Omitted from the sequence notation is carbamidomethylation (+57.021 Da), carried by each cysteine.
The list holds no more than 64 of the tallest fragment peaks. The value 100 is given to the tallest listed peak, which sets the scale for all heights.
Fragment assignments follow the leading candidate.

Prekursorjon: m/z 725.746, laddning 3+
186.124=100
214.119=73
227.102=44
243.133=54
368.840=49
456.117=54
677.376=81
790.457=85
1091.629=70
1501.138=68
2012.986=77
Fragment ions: y5 (677.376), y6 (790.457), y9 (1091.629), b2 (214.119), a2 (186.124), PE internal (227.102), EI internal (243.133)
Best match: NVLTPEIAFVSLTLFNQLR
Probability: 60%

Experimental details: Digestion protease: trypsin. Ions fragmented via HCD.